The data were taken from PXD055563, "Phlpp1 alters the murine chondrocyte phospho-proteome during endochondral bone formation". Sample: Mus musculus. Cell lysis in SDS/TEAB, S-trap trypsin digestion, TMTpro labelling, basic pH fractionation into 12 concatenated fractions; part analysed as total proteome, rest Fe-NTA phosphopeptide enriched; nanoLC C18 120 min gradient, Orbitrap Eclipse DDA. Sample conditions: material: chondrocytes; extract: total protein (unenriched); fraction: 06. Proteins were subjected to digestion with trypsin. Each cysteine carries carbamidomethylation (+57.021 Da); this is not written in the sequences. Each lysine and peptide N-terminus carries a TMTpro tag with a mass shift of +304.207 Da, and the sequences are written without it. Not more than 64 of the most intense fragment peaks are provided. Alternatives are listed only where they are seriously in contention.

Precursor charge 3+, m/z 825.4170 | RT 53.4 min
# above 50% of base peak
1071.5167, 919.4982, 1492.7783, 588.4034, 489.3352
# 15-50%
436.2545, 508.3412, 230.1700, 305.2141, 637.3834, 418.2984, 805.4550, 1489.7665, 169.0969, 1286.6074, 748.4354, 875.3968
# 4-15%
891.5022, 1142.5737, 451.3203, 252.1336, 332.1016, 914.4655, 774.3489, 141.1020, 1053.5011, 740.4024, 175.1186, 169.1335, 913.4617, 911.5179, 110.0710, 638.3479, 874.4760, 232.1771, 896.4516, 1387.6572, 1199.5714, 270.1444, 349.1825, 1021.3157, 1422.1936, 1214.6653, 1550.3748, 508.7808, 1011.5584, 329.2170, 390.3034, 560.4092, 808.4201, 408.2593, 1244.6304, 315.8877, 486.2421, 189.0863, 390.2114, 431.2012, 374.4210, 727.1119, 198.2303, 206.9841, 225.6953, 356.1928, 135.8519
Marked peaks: 110.07: H immonium | 141.10: internal-PA-CO | 169.10: internal-PA | 175.12: y1 | 189.09: internal-TS | 252.13: internal-PAT-H2O | 270.14: internal-PAT | 305.21: intact tag | 332.10: internal-CGN | 349.18: y3 | 390.30: a1 | 418.30: b1 | 486.24: y4 | 489.34: b2 | 560.41: a3 | 588.40: b3 | 748.44: b4 | 774.35: y7 | 805.46: b5 | 875.40: y8 | 891.50: a6 | 919.50: b6 | 1053.50: y10-H2O | 1071.52: y10 | 1199.57: y11 | 1286.61: y12 | 1387.66: y13
Candidate: LAVCGNPATSQPVTSSNHSSR
How sure: firm
Elemental formula: C95[13C]7H169N31[15N]2O36S | Precursor error: -0.5 ppm | Explained intensity: 57% | Bond coverage: 15 of 20 | Protein match: E3 ubiquitin-protein ligase NEDD4 (Nedd4, P46935) | Precursor neutral mass: 2473.229 Da